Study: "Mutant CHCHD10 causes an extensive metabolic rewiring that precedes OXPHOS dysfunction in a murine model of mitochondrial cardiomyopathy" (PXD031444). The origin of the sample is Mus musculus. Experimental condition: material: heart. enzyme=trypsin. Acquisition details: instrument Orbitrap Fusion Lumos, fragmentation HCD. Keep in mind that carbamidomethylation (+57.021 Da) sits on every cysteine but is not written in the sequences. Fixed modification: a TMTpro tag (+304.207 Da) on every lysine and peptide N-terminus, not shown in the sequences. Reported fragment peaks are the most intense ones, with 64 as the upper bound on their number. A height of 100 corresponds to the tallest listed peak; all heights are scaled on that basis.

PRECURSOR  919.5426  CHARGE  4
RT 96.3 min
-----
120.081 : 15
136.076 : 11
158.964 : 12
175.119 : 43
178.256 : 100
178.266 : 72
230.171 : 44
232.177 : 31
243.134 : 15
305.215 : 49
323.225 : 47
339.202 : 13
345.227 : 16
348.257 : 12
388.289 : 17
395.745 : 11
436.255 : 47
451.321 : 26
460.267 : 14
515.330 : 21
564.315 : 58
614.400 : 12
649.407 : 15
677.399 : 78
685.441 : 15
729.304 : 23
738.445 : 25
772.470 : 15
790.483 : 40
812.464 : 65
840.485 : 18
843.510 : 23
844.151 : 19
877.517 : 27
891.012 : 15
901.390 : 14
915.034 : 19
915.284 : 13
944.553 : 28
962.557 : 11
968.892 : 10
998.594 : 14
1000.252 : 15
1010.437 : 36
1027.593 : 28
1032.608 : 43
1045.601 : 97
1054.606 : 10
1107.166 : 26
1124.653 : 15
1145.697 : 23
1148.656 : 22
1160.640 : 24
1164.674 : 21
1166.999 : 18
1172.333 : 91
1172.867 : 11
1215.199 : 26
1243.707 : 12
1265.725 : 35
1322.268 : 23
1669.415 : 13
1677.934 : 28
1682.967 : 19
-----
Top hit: MQLLEIITTDKTSKDTTASAVAVGLR (probable, 90%)
Formula: C142[13C]21H283N35[15N]6O50S
Calculated mass: 3674.1110 Da
Precursor error: +8.2 ppm
Taxon: Mus musculus
Measured neutral mass: 3674.141 Da
Stretches of unproven order: E5-I6, S13-K14, A22-V23, G24-L25
Fragment assignments:
y1	175.119
y3	345.227
y5	515.330
y6	614.400
y7	685.441
y8	772.470
y9	843.510
y10	944.553
y11	1045.601
y12	1160.640
y14 2+	840.485
y15 2+	891.012
y16 2+	1107.166
y16 3+	738.445
y17 2+	1164.674
y18 2+	1215.199
y19 2+	1265.725
y19 3+	844.151
y20 2+	1322.268
y22 3+	962.557
y23 3+	1000.252
b1	436.255
b2	564.315
b3	677.399
b4	790.483
b6	1032.608
b7	1145.697
b12 2+	998.594
b15 3+	877.517
y11-H2O	1027.593
a3	649.407
parent-H2O 4+	915.034
parent-NH3 4+	915.284
internal LE	243.134
intact tag	305.215